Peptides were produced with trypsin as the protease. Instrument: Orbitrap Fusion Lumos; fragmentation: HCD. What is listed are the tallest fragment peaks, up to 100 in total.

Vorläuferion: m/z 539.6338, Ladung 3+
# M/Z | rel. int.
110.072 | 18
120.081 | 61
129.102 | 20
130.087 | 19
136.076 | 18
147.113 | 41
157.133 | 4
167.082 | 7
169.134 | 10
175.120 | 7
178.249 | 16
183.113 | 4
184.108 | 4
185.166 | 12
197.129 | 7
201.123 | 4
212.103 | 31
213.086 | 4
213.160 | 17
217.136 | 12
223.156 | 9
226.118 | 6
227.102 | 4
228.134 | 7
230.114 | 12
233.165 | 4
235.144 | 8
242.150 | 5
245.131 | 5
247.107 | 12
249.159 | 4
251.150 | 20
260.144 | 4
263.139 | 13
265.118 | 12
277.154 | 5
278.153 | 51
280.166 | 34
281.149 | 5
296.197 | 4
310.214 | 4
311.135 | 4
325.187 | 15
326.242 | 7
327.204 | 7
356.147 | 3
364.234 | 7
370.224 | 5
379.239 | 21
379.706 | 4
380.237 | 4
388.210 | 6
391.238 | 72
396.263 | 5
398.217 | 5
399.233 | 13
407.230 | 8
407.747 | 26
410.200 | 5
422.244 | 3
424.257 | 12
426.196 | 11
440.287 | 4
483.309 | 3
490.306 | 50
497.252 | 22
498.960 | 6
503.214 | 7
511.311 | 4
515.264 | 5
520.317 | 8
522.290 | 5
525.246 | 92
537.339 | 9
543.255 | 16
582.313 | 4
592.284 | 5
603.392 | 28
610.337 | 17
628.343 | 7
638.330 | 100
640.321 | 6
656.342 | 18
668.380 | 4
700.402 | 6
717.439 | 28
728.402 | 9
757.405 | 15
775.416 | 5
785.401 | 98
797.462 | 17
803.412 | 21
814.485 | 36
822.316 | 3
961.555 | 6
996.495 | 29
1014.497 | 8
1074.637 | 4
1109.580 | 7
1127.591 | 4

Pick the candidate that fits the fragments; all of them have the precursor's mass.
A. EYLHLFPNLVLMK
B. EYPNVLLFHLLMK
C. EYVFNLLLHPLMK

The peptide is EYLHLFPNLVLMK (A). How many b and y ions match? 15 for A, 3 for B and 3 for C.

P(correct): 99%
Matched peaks: 110.07 (imm(H)) | 120.08 (imm(F)) | 129.10 (y1-H2O) | 130.09 (y1-NH3) | 136.08 (imm(Y)) | 147.11 (y1) | 184.11 (int. PN-CO) | 185.17 (int. LV-CO) | 212.10 (int. PN) | 213.16 (int. LV) | 223.16 (int. LH-CO) | 228.13 (int. NL) | 245.13 (int. FP) | 249.16 (int. YL-CO) | 251.15 (int. LH) | 260.14 (y2-H2O) | 265.12 (a2) | 277.15 (int. YL) | 278.15 (y2) | 325.19 (int. PNL) | 326.24 (int. LVL) | 327.20 (int. NLV) | 364.23 (int. LHL) | 391.24 (y3) | 398.22 (int. HLF) | 399.23 (y7-NH3^2+) | 407.75 (y7^2+) | 424.26 (int. PNLV) | 440.29 (int. NLVL) | 490.31 (y4) | 515.26 (a4) | 525.25 (b4-H2O) | 537.34 (int. PNLVL) | 543.26 (b4) | 603.39 (y5) | 628.34 (a5) | 638.33 (b5-H2O) | 656.34 (b5) | 668.38 (int. PNLVLM) | 700.40 (y6-NH3) | 717.44 (y6) | 775.42 (a6) | 785.40 (b6-H2O) | 797.46 (y7-NH3) | 803.41 (b6) | 814.49 (y7) | 961.56 (y8) | 996.50 (b8-H2O) | 1014.50 (b8) | 1074.64 (y9) | 1109.58 (b9-H2O) | 1127.59 (b9)